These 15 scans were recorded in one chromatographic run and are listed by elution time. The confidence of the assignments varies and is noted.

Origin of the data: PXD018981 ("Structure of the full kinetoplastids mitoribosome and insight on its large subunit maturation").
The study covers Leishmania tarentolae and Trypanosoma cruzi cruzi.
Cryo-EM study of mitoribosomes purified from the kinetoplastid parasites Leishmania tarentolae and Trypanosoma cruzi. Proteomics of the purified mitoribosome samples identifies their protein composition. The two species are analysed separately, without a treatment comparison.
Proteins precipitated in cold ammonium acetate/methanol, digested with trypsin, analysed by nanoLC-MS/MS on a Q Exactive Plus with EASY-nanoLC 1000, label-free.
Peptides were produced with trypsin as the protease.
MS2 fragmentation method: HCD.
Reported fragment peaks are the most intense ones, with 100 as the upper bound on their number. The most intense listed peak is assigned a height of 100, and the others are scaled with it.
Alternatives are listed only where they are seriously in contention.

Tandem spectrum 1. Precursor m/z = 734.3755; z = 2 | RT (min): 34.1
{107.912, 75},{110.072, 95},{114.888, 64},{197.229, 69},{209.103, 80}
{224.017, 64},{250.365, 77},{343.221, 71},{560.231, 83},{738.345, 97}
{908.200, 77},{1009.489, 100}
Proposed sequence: AHHLTAVPHEEAR
Match probability: 90%
Could also be: none found
Source protein: LIM zinc-binding domain-containing protein (LtaPh_3003400, A0A640KMA2)
Assigned peaks: 110.072 is H immonium; 209.103 is b2; 738.345 is y6; 1009.489 is y9

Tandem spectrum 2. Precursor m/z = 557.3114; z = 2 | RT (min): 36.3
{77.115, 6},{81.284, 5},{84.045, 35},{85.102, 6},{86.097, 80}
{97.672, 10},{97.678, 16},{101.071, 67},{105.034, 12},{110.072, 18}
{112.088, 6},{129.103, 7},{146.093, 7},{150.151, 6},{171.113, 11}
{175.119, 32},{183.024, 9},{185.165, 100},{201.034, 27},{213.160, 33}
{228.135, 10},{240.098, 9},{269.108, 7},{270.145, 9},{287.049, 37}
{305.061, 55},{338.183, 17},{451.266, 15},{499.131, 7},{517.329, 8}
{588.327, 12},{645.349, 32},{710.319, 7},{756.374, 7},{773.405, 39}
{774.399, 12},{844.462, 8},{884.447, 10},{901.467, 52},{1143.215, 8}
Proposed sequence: LVQQGHIYR
Match probability: 99%
Could also be: none found
Assigned peaks: 84.045 is Q-NH3 immonium; 86.097 is L/I immonium; 101.071 is Q immonium; 110.072 is H immonium; 112.088 is R-NH3 immonium; 175.119 is y1; 185.165 is a2; 213.160 is b2; 228.135 is int VQ; 338.183 is y2; 451.266 is y3; 588.327 is y4; 645.349 is y5; 756.374 is y6-NH3; 773.405 is y6; 884.447 is y7-NH3; 901.467 is y7

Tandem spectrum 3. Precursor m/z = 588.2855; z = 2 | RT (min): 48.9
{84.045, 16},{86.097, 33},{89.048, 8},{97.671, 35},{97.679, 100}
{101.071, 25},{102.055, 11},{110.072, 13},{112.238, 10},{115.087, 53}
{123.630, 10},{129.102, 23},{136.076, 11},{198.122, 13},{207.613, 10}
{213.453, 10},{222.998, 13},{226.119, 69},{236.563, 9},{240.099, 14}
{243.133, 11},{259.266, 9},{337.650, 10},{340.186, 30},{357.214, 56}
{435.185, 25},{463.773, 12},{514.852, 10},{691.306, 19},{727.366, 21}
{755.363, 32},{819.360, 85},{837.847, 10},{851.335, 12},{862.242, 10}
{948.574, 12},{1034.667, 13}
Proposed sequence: RMM[Oxidation]QQQPQL
Match probability: 55%
Could also be: RM[Oxidation]MQQQPQL [35%]
Source protein: Uncharacterized protein (LtaPh_2409400, A0A640KIQ3)
Assigned peaks, assuming the first: 84.045 is Q-NH3 immonium; 86.097 is L/I immonium; 101.071 is Q immonium; 243.133 is y2-NH3; 340.186 is y3-NH3; 357.214 is y3; 435.185 is b3; 691.306 is b5; 755.363 is b6-CH4SO; 819.360 is b6

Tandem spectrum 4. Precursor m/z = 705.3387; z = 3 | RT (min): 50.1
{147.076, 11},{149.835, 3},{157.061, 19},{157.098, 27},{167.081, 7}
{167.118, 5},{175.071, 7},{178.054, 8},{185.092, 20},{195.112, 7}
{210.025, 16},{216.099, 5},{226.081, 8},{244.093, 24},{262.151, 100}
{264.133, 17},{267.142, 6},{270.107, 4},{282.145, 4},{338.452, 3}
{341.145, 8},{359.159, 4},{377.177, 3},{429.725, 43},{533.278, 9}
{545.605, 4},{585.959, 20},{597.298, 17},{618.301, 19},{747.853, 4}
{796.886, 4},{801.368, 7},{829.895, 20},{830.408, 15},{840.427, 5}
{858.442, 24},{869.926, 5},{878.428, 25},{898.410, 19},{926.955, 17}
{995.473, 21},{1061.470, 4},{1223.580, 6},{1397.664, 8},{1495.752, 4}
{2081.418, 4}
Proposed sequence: SSSPPPTTEEKDPLDRDSR
Match probability: 90%
Could also be: none found
Source protein: Dnaj-like protein (LtaPh_3011400, A0A640KMY6)
Assigned peaks: 147.076 is a2; 157.061 is b2-H2O; 157.098 is int SP-CO; 167.081 is int SP-H2O; 167.118 is int PP-CO; 175.071 is b2; 185.092 is int SP; 195.112 is int PP; 244.093 is b3-H2O; 262.151 is y2; 264.133 is int SPP-H2O; 267.142 is y4 2+; 282.145 is int SPP; 341.145 is b4-H2O; 359.159 is b4; 377.177 is y3; 429.725 is y7 2+; 533.278 is y4; 597.298 is int PLDRD; 618.301 is y16 3+; 829.895 is y14 2+; 840.427 is y7-H2O; 858.442 is y7; 878.428 is y15 2+; 926.955 is y16 2+

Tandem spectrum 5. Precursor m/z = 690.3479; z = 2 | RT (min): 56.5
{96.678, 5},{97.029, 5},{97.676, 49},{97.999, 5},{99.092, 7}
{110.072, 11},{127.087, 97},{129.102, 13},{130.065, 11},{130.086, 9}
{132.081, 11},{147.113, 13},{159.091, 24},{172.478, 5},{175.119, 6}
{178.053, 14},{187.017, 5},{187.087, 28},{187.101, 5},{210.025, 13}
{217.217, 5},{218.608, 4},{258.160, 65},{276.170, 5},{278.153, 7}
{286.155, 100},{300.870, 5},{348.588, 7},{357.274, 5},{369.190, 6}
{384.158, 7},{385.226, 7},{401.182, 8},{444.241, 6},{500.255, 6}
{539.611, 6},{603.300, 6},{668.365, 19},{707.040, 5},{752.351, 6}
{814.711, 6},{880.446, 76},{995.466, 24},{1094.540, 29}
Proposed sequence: VWVDPDRPHMK
Match probability: 99%
Could also be: none found
Assigned peaks: 110.072 is H immonium; 129.102 is y1-H2O; 130.086 is y1-NH3; 147.113 is y1; 159.091 is W immonium; 258.160 is a2; 278.153 is y2; 286.155 is b2; 369.190 is int PDR; 385.226 is b3; 401.182 is int WVD; 500.255 is b4; 603.300 is int PDRPH; 668.365 is y5; 880.446 is y7; 995.466 is y8; 1094.540 is y9

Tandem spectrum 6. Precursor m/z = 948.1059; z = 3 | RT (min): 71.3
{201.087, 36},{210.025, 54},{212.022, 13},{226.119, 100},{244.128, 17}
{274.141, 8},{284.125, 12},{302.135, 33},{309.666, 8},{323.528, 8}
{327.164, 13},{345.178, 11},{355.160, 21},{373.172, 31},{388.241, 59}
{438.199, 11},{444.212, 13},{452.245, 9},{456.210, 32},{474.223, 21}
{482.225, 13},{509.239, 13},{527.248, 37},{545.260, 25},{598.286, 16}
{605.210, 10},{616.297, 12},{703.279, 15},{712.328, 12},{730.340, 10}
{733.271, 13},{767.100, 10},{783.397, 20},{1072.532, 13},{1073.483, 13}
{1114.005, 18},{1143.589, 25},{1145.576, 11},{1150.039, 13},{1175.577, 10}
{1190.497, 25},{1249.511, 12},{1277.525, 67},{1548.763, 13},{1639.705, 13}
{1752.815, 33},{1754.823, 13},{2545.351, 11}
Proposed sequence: ATAETAAGGYC[Carbamidomethyl]HSPPPALPTATGC[Carbamidomethyl]DGRR
Match probability: 90%
Could also be: none found
Assigned peaks: 201.087 is int AE; 226.119 is b3-H2O; 244.128 is b3; 274.141 is int TAT; 284.125 is int TAE-H2O; 302.135 is int TAE; 345.178 is a4; 355.160 is b4-H2O; 373.172 is b4; 388.241 is y3; 438.199 is y8-NH3 2+; 456.210 is b5-H2O; 474.223 is b5; 527.248 is b6-H2O; 545.260 is b6; 598.286 is b7-H2O; 616.297 is b7; 712.328 is b9-H2O; 730.340 is b9; 783.397 is y15 2+; 1073.483 is y10-NH3; 1114.005 is y21 2+; 1190.497 is b12; 1277.525 is b13; 1548.763 is y15-NH3; 1639.705 is b17; 1752.815 is b18

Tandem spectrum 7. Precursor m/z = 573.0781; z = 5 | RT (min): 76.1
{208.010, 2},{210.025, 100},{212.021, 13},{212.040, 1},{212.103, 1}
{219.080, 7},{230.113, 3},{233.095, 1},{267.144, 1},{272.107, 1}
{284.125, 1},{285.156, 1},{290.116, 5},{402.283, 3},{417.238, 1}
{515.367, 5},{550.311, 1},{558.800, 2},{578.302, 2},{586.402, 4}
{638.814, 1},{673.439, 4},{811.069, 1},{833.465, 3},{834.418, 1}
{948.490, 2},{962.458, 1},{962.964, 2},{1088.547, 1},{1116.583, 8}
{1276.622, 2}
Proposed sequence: AASMALQQHPDINAHC[Carbamidomethyl]PADC[Carbamidomethyl]SALVRK
Match probability: 90%
Could also be: none found
Source protein: Dihydrolipoamide acetyltransferase component of pyruvate dehydrogenase complex (LtaPh_0501900, A0A640K9E7)
Assigned peaks: 212.103 is b3-H2O; 230.113 is b3; 272.107 is int ASM-H2O; 284.125 is int PAD; 290.116 is int ASM; 402.283 is y3; 417.238 is y7 2+; 515.367 is y4; 558.800 is y10 2+; 586.402 is y5; 638.814 is y11 2+; 673.439 is y6; 833.465 is y7; 834.418 is y22 3+; 948.490 is y8; 962.458 is y17 2+; 962.964 is y17 2+ isotope; 1116.583 is y10; 1276.622 is y11

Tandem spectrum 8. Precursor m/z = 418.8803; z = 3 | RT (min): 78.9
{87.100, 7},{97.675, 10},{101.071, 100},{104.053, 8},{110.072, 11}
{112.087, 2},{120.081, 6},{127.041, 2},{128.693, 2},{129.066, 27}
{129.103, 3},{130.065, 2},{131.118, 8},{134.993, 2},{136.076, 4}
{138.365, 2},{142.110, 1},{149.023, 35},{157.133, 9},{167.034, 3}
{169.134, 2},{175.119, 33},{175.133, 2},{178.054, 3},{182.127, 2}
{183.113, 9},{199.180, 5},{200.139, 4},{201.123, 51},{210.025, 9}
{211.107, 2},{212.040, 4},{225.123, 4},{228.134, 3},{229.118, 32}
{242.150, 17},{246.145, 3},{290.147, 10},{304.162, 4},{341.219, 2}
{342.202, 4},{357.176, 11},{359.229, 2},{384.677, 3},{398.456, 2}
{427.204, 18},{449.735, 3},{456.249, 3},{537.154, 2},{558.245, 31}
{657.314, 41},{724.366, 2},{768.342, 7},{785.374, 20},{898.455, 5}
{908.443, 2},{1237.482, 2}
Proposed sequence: GALDLQVMHDR
Match probability: 99%
Could also be: none found
Source protein: Major vault protein-like protein (LtaPh_2102200, A0A640KGN1)
Assigned peaks: 101.071 is a2; 104.053 is M immonium; 110.072 is H immonium; 112.087 is R-NH3 immonium; 129.066 is b2; 175.119 is y1; 200.139 is int QV-CO; 201.123 is int LD-CO; 228.134 is int QV; 229.118 is int LD; 242.150 is b3; 290.147 is y2; 341.219 is int LQV; 342.202 is int LDL; 357.176 is b4; 384.677 is y6-NH3 2+; 427.204 is y3; 449.735 is y7 2+; 456.249 is int DLQV; 558.245 is y4; 657.314 is y5; 768.342 is y6-NH3; 785.374 is y6; 898.455 is y7

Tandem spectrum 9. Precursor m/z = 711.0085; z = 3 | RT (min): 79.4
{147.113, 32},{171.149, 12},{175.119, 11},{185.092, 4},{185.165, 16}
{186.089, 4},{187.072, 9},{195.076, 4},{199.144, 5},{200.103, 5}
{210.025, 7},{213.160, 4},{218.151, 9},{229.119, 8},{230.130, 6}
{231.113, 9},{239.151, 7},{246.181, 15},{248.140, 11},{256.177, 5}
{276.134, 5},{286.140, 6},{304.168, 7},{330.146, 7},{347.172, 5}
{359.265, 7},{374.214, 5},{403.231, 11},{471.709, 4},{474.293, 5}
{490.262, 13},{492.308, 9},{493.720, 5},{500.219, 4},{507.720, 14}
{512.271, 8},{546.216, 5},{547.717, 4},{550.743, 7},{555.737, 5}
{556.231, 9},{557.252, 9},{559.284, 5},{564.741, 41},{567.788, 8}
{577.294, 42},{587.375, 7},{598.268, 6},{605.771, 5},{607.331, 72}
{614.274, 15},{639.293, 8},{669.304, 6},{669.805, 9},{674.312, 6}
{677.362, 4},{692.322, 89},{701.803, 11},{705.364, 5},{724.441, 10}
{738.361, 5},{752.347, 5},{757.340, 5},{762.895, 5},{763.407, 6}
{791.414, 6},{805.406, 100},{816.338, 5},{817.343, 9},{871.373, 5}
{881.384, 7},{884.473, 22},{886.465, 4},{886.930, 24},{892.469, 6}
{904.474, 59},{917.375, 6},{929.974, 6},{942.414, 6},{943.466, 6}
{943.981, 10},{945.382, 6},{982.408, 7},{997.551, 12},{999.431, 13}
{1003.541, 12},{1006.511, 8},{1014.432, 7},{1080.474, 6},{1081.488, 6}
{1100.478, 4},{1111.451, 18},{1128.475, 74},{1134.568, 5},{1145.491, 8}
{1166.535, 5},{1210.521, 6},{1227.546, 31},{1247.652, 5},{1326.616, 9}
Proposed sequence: NPC[Carbamidomethyl]VRDEAGEVVLDSSGQAK
Match probability: 99%
Could also be: none found
Source protein: Major vault protein (LtaPh_0500700, A0A640KE01)
Assigned peaks: 147.113 is y1; 171.149 is int VV-CO; 185.165 is int VL-CO; 186.089 is int GQ; 187.072 is int GE; 195.076 is b2-NH3; 199.144 is int VV; 200.103 is int QA; 213.160 is int VL; 218.151 is y2; 229.119 is int EV; 286.140 is int GEV; 403.231 is y4; 471.709 is b8 2+; 490.262 is y5; 500.219 is b9 2+; 555.737 is b10-H2O 2+; 556.231 is b10-NH3 2+; 559.284 is y6-H2O; 564.741 is b10 2+; 577.294 is y6; 614.274 is b11 2+; 674.312 is y7-H2O; 692.322 is y7; 805.406 is y8; 871.373 is b7; 886.465 is y9-H2O; 904.474 is y9; 942.414 is b8; 982.408 is b9-NH3; 999.431 is b9; 1003.541 is y10; 1100.478 is a10; 1111.451 is b10-NH3; 1128.475 is b10; 1210.521 is b11-NH3; 1227.546 is b11; 1326.616 is b12
Probably mixed in: VRHVDPSTNQLC[Carbamidomethyl]HLDIVK [z=3] - 246.181 is y2; 256.177 is b2; 359.265 is y3; 474.293 is y4; 492.308 is b4; 587.375 is y5; 607.331 is b5; 724.441 is y6; 791.414 is b7; 884.473 is y7; 892.469 is b8; 997.551 is y8; 1006.511 is b9; 1134.568 is b10; 1247.652 is b11

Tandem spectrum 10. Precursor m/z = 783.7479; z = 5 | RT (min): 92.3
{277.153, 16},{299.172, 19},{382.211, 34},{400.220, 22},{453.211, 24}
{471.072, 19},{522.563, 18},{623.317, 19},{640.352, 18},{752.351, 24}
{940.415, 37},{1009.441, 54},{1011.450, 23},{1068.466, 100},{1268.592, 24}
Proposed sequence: GRGQALGLGESHEGGGSDGGC[Carbamidomethyl]DDSTLAHGAVPC[Carbamidomethyl]EGLYDR
Match probability: 60%
Could also be: none found
Assigned peaks: 277.153 is int LY; 453.211 is y3; 623.317 is y5; 640.352 is b7; 752.351 is y6; 1009.441 is y8; 1068.466 is y19 2+

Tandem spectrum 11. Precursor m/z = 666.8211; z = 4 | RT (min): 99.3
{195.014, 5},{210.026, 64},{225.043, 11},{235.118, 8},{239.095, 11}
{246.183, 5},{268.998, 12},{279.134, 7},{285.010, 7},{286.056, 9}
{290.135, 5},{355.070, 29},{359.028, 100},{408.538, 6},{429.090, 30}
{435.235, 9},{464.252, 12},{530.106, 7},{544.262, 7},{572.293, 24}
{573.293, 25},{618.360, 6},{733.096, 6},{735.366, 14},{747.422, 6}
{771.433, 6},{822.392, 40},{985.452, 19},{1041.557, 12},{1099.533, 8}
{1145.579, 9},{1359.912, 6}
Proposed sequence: ATKYIHGMPHNMGQLYSYHRPY
Match probability: 90%
Could also be: none found
Source protein: Dnaj-like protein (LtaPh_3011400, A0A640KMY6)
Assigned peaks: 279.134 is y2; 435.235 is y3; 464.252 is b4; 544.262 is int SYHR; 572.293 is y4; 735.366 is y5; 822.392 is y6; 985.452 is y7

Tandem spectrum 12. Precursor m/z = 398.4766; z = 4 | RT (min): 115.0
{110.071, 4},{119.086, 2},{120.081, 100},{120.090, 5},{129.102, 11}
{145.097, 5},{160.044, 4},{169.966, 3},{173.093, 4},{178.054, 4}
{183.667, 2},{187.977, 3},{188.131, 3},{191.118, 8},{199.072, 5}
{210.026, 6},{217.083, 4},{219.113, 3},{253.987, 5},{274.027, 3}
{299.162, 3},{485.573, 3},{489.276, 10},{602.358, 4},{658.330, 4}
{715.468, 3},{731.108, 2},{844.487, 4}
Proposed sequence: FATDALKELLGERK
Match probability: 90%
Could also be: none found
Source protein: Uncharacterized protein (LtaPh_2706400, A0A640KK59)
Assigned peaks: 120.081 is F immonium; 129.102 is y1-H2O; 145.097 is int AT-CO; 173.093 is int AT; 191.118 is a2; 199.072 is int TD-H2O; 217.083 is int TD; 219.113 is b2; 489.276 is y4; 602.358 is y5; 844.487 is y7

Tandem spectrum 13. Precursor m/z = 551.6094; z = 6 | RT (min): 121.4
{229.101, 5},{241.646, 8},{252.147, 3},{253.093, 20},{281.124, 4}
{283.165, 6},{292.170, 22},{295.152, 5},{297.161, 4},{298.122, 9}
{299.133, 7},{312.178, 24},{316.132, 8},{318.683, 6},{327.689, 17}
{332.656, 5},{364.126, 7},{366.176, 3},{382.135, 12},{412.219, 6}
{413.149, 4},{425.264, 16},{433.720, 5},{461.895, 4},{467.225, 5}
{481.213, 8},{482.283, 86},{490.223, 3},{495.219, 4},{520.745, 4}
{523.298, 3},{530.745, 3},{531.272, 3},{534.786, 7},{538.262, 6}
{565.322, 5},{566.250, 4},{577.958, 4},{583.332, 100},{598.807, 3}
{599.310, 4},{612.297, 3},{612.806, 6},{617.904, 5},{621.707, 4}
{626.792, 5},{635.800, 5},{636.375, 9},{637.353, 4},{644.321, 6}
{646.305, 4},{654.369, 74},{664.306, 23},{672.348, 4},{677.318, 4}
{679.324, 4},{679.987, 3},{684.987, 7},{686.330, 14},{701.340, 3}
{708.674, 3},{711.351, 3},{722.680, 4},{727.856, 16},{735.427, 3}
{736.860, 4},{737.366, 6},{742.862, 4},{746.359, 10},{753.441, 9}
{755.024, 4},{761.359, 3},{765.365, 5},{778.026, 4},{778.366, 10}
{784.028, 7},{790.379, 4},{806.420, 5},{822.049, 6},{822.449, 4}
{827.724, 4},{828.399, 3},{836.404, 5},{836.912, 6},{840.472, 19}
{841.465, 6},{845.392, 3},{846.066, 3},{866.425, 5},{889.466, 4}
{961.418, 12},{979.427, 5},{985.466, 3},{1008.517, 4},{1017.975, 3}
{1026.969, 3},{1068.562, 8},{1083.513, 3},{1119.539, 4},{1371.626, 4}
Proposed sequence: ALEDHPLREYFTTPSNLHDPMSVATGLHR
Match probability: 99%
Could also be: none found
Source protein: Translation initiation factor IF-2, chloroplastic (LtaPh_2211900, A0A640KHR1)
Assigned peaks: 229.101 is int PM; 241.646 is y4 2+; 253.093 is int DH; 281.124 is int PSN-H2O; 283.165 is y5-H2O 2+; 292.170 is y5 2+; 295.152 is y2-NH3; 298.122 is int PMS-H2O; 299.133 is int PSN; 312.178 is y2; 316.132 is int PMS; 318.683 is y6-H2O 2+; 327.689 is y6 2+; 364.126 is int EDH-H2O; 366.176 is int LHD; 382.135 is int EDH; 412.219 is int PSNL; 425.264 is y3; 482.283 is y4; 495.219 is int LEDH; 531.272 is b9 2+; 534.786 is y10 2+; 565.322 is y5-H2O; 577.958 is y16 3+; 583.332 is y5; 612.806 is b10 2+; 654.369 is y6; 664.306 is int PSNLHD; 727.856 is b12-H2O 2+; 735.427 is y7-H2O; 736.860 is b12 2+; 737.366 is b12 2+ isotope; 746.359 is b19 3+; 753.441 is y7; 806.420 is int PLREYF; 840.472 is y8; 866.425 is y16 2+; 1068.562 is y10

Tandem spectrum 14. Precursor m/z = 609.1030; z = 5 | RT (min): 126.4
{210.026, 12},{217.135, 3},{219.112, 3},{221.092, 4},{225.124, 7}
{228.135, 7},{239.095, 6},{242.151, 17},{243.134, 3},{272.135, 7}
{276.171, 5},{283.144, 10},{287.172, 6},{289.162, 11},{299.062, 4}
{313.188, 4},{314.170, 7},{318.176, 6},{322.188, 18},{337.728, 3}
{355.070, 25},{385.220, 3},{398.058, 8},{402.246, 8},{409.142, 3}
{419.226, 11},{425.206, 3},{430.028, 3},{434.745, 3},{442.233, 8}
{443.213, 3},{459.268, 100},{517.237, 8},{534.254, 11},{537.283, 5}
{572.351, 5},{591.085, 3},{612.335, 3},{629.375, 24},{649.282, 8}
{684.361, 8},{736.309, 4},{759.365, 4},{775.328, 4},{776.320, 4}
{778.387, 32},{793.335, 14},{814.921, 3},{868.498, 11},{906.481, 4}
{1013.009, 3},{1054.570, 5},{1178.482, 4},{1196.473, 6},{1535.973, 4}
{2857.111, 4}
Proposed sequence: NILRENKWPAWMDHGADGTGYGIGLNR
Match probability: 90%
Could also be: none found
Source protein: Uncharacterized protein (LtaPh_3637500, A0A640KV49)
Assigned peaks: 228.135 is b2; 272.135 is y2-NH3; 289.162 is y2; 385.220 is y3-NH3; 402.246 is y3; 459.268 is y4; 572.351 is y5; 629.375 is y6; 868.498 is b7; 1054.570 is b8

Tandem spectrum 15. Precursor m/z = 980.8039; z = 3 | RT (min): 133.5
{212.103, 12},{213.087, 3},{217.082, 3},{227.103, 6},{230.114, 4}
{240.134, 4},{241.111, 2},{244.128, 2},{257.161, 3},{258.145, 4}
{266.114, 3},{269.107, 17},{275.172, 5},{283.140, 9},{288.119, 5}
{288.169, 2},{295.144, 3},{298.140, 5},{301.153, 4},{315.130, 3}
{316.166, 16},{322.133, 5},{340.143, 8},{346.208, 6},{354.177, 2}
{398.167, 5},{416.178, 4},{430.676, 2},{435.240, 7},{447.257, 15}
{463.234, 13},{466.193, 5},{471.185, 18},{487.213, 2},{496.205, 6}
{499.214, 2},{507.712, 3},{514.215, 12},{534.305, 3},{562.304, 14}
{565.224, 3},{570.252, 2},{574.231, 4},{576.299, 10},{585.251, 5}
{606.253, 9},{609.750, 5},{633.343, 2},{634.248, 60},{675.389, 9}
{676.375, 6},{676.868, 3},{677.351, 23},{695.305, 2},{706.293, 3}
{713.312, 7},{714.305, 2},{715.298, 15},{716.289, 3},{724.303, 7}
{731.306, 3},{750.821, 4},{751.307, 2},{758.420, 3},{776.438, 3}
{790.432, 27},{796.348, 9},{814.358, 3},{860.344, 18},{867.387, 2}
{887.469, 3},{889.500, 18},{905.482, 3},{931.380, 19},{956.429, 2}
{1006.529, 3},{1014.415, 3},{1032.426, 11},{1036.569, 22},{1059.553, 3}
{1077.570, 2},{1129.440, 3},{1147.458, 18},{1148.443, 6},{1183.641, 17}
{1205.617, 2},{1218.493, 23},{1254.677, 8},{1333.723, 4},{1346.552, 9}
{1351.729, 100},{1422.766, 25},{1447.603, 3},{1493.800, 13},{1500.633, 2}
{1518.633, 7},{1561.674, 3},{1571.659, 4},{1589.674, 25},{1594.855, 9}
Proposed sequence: HMAMYPEATDAQTAAPAFFVLTETAQK
Match probability: 99%
Could also be: none found
Source protein: Uncharacterized protein (LtaPh_2409100, A0A640KI98)
Assigned peaks: 212.103 is int QT-H2O; 217.082 is int TD; 227.103 is int PE; 230.114 is int QT; 240.134 is int AAP; 241.111 is a2; 244.128 is int TAA; 257.161 is y2-H2O; 258.145 is y2-NH3; 269.107 is b2; 275.172 is y2; 283.140 is int AQT-H2O; 288.119 is int ATD; 295.144 is int FF; 298.140 is int PEA; 301.153 is int AQT; 315.130 is int DAQ; 316.166 is int PAF; 322.133 is b3-H2O; 340.143 is b3; 346.208 is y3; 416.178 is int TDAQ; 430.676 is b7 2+; 447.257 is y4; 463.234 is int PAFF; 466.193 is b8 2+; 471.185 is b4; 507.712 is b9-H2O 2+; 514.215 is int PEATD; 562.304 is int PAFFV; 565.224 is b10-H2O 2+; 574.231 is b10 2+; 576.299 is y5; 585.251 is int PEATDA; 606.253 is a5; 609.750 is b11 2+; 634.248 is b5; 675.389 is int PAFFVL; 677.351 is y6; 715.298 is b13-H2O 2+; 724.303 is b13 2+; 731.306 is b6; 750.821 is b14-H2O 2+; 751.307 is b14-NH3 2+; 790.432 is y7; 860.344 is b7; 889.500 is y8; 931.380 is b8; 1014.415 is b9-H2O; 1032.426 is b9; 1036.569 is y9; 1129.440 is b10-H2O; 1147.458 is b10; 1183.641 is y10; 1218.493 is b11; 1254.677 is y11; 1333.723 is y12-H2O; 1346.552 is b12; 1351.729 is y12; 1422.766 is y13; 1447.603 is b13; 1493.800 is y14; 1500.633 is b14-H2O; 1518.633 is b14; 1561.674 is a15; 1571.659 is b15-H2O; 1589.674 is b15; 1594.855 is y15